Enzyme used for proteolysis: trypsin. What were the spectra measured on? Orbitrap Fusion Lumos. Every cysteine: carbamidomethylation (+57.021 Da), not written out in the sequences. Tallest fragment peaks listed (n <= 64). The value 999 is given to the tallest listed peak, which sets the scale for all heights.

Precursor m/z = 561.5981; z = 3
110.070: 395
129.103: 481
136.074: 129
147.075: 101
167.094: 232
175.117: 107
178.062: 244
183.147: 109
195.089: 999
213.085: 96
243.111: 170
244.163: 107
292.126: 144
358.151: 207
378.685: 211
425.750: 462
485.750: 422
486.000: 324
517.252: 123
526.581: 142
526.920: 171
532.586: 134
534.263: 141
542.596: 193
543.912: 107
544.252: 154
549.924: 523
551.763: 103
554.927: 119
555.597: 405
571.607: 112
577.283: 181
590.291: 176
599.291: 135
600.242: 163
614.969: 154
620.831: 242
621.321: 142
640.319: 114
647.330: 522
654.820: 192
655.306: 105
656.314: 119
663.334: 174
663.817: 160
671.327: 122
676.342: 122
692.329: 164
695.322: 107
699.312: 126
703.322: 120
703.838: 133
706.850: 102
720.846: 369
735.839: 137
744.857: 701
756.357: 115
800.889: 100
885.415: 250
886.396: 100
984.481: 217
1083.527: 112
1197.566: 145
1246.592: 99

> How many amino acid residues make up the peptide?
The peptide is 14 residues long.

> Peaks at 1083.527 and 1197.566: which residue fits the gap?
The gap equals 114.039 and corresponds to asparagine (N), which has a residue mass of 114.043.

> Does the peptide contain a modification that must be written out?
No, there is none to report.

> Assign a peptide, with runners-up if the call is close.
GHYQNVVEVREEHS
P(correct): 0.99

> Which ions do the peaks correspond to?
110.070: imm H; 136.074: imm Y; 167.094: a2; 195.089: b2; 243.111: y2; 358.151: b3; 378.685: y6^2; 542.596: y13^3; 555.597: precursor-H2O^3; 590.291: y10-H2O^2; 599.291: y10^2; 600.242: b5; 647.330: b11-H2O^2; 654.820: y11-NH3^2; 656.314: b11^2; 663.334: y11^2; 671.327: a6; 699.312: b6; 720.846: b12^2; 735.839: y12-H2O^2; 744.857: y12^2; 756.357: y6; 885.415: y7; 984.481: y8; 1083.527: y9; 1197.566: y10